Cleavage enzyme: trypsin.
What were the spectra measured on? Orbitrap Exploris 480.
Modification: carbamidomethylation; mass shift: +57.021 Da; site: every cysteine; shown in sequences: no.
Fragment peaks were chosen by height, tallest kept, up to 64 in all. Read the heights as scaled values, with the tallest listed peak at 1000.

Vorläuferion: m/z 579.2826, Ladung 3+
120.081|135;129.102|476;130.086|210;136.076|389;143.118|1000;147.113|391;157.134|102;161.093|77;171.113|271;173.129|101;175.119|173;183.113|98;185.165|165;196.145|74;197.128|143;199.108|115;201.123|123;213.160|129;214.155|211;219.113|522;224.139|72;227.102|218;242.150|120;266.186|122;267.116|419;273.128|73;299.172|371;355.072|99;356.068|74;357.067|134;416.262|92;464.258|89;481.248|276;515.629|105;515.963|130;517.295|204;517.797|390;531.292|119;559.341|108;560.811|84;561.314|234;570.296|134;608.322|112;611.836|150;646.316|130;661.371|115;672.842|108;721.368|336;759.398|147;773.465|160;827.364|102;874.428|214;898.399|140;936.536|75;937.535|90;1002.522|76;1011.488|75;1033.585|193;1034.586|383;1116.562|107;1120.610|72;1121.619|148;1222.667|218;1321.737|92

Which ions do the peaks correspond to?
y1 +R = 175.119, y3 +LQ = 416.262, y4 +D = 531.292, y5 +D = 646.316, y6 +L = 759.398, y7 +D = 874.428, y8 +K = 1002.522, y9 +N = 1116.562, y10(2+) +V = 608.322, y11(2+) +E = 672.842, y12(2+) +P = 721.368, y12(3+) = 481.248, a2 = 267.116, imm. Y = 136.076

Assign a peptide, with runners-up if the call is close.
  YMPEVNKDLDDLQR	99%
Further peaks fit a co-eluting peptide: GIQIVTSPYTIHFKK [z=3] - y1 = 147.113, b2 = 171.113, b3 = 299.172, y6 = 773.465, y7 = 936.536, y8 = 1033.585, y9 = 1120.610